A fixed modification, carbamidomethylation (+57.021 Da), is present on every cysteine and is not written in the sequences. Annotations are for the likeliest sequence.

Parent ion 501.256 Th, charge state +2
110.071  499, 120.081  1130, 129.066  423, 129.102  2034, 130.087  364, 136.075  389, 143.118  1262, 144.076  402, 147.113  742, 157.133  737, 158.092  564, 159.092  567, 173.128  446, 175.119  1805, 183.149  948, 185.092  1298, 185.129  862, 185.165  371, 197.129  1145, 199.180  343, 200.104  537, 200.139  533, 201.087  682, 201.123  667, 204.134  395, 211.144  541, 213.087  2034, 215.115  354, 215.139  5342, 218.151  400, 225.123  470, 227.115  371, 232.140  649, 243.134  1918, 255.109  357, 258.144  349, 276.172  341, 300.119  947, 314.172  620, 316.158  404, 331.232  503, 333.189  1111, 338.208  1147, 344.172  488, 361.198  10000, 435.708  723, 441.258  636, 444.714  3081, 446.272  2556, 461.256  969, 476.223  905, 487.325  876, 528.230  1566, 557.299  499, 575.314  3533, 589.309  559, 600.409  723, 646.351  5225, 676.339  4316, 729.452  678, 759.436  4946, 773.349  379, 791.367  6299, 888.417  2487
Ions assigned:
158.092	y1-NH3
159.092	imm. W
175.119	y1
183.149	a2
211.144	b2
300.119	int. PDS
344.172	y2-NH3
361.198	y2
435.708	y7-H2O 2+
444.714	y7 2+
476.223	y3
528.230	int. PDSLD
589.309	y4
676.339	y5
791.367	y6
888.417	y7
Possible sequences:
1. LPDSLDWR (almost certain, 99%)
Mods: none; Monoisotopic mass: 1000.4978 Da; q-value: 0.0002; From protein: Cathepsin S (CTSS, F6VUW2); Protein positions: 116-123; Taxon: Equus caballus; Precursor neutral mass: 1000.497 Da

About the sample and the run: Species: Equus caballus. The sample was digested using trypsin. For these measurements the instrument was Q Exactive HF and fragmentation was done by HCD.